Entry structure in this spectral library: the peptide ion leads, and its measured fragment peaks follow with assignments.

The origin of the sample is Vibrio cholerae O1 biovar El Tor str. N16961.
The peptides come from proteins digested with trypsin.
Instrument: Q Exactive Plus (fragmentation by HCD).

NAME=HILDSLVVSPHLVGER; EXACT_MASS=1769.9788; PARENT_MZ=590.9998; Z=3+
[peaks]
[101.071,4]
[103.054,3]
[110.071,86] "immonium H"
[120.080,70]
[122.081,4]
[129.102,7]
[136.076,22]
[138.065,6]
[156.965,4]
[159.091,3]
[173.128,6] "int. SL-CO"
[174.975,6]
[175.118,22] "y1"
[178.133,5]
[187.107,4] "int. VS"
[199.180,10] "int. IL-CO"
[201.122,6] "int. SL"
[207.110,4]
[213.158,3] "int. LV"
[223.154,100] "a2"
[227.174,5] "int. IL"
[229.118,9] "int. LD"
[229.154,4]
[235.117,17] "int. PH"
[251.149,69] "b2"
[262.150,3]
[289.143,7]
[298.139,12] "int. LDS-H2O"
[300.191,4] "int. SLV"
[316.149,19] "int. LDS"
[346.221,4] "b3-H2O"
[355.699,16] "y6++"
[361.182,13] "y3"
[364.232,5] "b3"
[375.230,4]
[401.234,4]
[404.226,26] "y7++"
[411.221,14]
[415.216,14] "int. DSLV"
[429.232,11] "int. ILDS"
[460.250,35] "y4"
[497.274,4] "y9++"
[528.301,5]
[546.814,4] "y10++"
[548.273,4] "b5-H2O"
[566.293,19] "b5"
[573.335,42] "y5"
[596.274,4]
[599.832,5] "b11++"
[661.362,18] "b6-H2O"
[665.355,4]
[679.376,43] "b6"
[710.387,23] "y6"
[778.437,49] "b7"
[807.442,81] "y7"
[809.437,11]
[876.516,4]
[877.508,10] "b8"
[894.477,76] "y8"
[964.527,5]
[993.543,75] "y9"
[1074.571,4]
[1092.605,24] "y10"
[1094.601,4]
ID confidence: high, 99%

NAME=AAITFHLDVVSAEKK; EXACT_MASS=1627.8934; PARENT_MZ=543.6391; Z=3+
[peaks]
[101.071,4]
[101.107,5] "immonium K"
[102.055,8] "immonium E"
[110.071,48] "immonium H"
[115.086,65] "a2"
[120.080,41] "immonium F"
[129.102,100] "y1-H2O"
[130.086,8] "y1-NH3"
[136.075,16]
[143.081,50] "b2"
[147.112,28] "y1"
[157.133,16]
[159.091,5]
[165.874,5]
[175.118,18]
[187.143,10] "int. IT-CO"
[197.127,9] "int. IT-H2O"
[201.122,7]
[207.111,6]
[211.142,7]
[215.138,23] "int. IT"
[229.736,5]
[240.132,21] "int. EK-H2O"
[243.133,5]
[251.148,8] "int. HL"
[256.164,5] "b3"
[257.195,6] "y2-H2O"
[258.142,5] "int. EK"
[275.207,28] "y2"
[285.134,16] "int. FH"
[386.179,28] "int. TFH"
[387.188,7] "int. VSAE"
[429.243,6] "y8-H2O++"
[499.264,6] "int. ITFH"
[517.307,6]
[562.317,55] "y5"
[564.313,9]
[601.330,14]
[614.286,9]
[661.384,24] "y6"
[687.373,28] "y12++"
[713.362,9]
[727.377,9]
[730.364,6]
[743.910,9] "y13++"
[744.412,17] "y13++ isotope"
[760.449,18] "y7"
[780.429,7]
[798.430,6]
[812.420,6]
[826.430,7]
[851.412,7]
[860.453,6]
[869.445,22] "b8"
[875.482,42] "y8"
[876.475,15]
[968.507,15] "b9"
[988.562,41] "y9"
[1125.609,21] "y10"
[1272.664,7]
ID confidence: high, 99%

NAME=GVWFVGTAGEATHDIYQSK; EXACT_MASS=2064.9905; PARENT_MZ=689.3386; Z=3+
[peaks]
[110.071,4] "immonium H"
[120.080,17] "immonium F"
[129.102,36] "a2"
[130.065,6]
[130.086,4] "y1-NH3"
[132.080,6]
[136.075,6] "immonium Y"
[147.112,10] "y1"
[157.096,8] "b2"
[159.078,3]
[159.091,100] "immonium W"
[162.090,3]
[170.059,5]
[187.086,13]
[192.100,5]
[212.102,3]
[219.148,10] "int. FV-CO"
[234.144,14] "y2"
[247.144,5] "int. FV"
[258.107,3] "int. AGE"
[289.133,13]
[304.164,4] "int. FVG"
[306.158,25] "int. WF-CO"
[317.129,4]
[334.153,15] "int. WF"
[343.175,28] "b3"
[345.176,4] "y3-NH3"
[362.203,5] "y3"
[398.163,4]
[462.248,5] "a4"
[490.242,15] "b4"
[525.265,14] "y4"
[561.319,4] "a5"
[589.313,4] "b5"
[624.795,8] "y11++"
[638.345,8] "y5"
[660.310,10] "y12++"
[710.834,5] "y13++"
[730.343,8] "y14-H2O++"
[739.346,32] "y14++"
[753.371,10] "y6"
[779.880,6] "y15-H2O++"
[781.396,3]
[782.408,4]
[788.879,20] "y15++"
[840.340,4]
[862.412,11] "y16++"
[890.436,14] "y7"
[925.450,5]
[926.466,6]
[953.424,5]
[991.479,11] "y8"
[1052.502,5]
[1062.516,14] "y9"
[1069.495,3]
[1070.513,9]
[1116.482,4]
[1157.528,3]
[1191.553,5] "y10"
[1244.542,3]
[1248.572,12] "y11"
[1319.624,6] "y12"
[1477.694,5] "y14"
[1478.669,3]
ID confidence: high, 99%

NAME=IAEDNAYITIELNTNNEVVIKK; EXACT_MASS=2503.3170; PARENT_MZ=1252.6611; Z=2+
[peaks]
[129.102,53] "y1-H2O"
[136.075,20] "immonium Y"
[152.056,7]
[174.159,38]
[185.127,7] "b2"
[242.185,8] "int. IK"
[275.206,35] "y2"
[283.103,8]
[301.112,18] "int. DNA"
[349.148,8] "int. NAY"
[388.289,28] "y3"
[412.145,17]
[429.196,10] "b4"
[430.155,24] "int. AEDN"
[447.148,10]
[464.176,10] "int. DNAY"
[484.170,18]
[487.357,36] "y4"
[501.191,35]
[526.211,24] "b5-NH3"
[543.235,10] "b5"
[569.257,36]
[575.207,8]
[576.192,8]
[577.264,11]
[586.426,10] "y5"
[597.247,38] "b6-NH3"
[614.273,46] "b6"
[615.268,10]
[619.234,19]
[647.227,20]
[664.252,31]
[689.285,9]
[732.317,30]
[749.348,10]
[760.311,58] "b7-NH3"
[777.335,48] "b7"
[790.313,8]
[810.398,10]
[829.512,8] "y7"
[860.367,8]
[873.391,22] "b8-NH3"
[890.419,26] "b8"
[927.444,11]
[943.547,18] "y8"
[973.455,31] "b9-H2O"
[997.516,7]
[1044.593,29] "y9"
[1086.533,11] "b10-H2O"
[1158.647,65] "y10"
[1159.633,34]
[1271.734,59] "y11"
[1305.601,7]
[1383.744,10] "y12-NH3"
[1400.764,100] "y12"
[1402.744,20]
[1513.830,37] "y13"
[1515.822,7]
[1597.848,18] "y14-NH3"
[1614.908,91] "y14"
[1710.942,10] "y15-NH3"
[1728.000,52] "y15"
[1891.048,8] "y16"
[1892.027,19]
ID confidence: high, 99%

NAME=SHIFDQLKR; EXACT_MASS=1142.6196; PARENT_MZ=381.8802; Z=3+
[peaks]
[110.071,59] "immonium H"
[120.080,81] "immonium F"
[122.081,48]
[129.102,42]
[136.075,14]
[175.118,38] "y1"
[197.101,12] "a2"
[207.087,10] "b2-H2O"
[212.990,15]
[214.929,12]
[223.153,10] "int. HI-CO"
[225.098,75] "b2"
[229.191,14]
[233.164,41]
[251.147,10] "int. HI"
[264.168,10] "y4-NH3++"
[303.212,33] "y2"
[323.118,36]
[338.180,33] "b3"
[341.128,100]
[416.295,16] "y3"
[460.269,10] "y7++"
[544.355,12] "y4"
[600.273,12] "b5"
[659.379,42] "y5"
[806.447,33] "y6"
ID confidence: high, 99%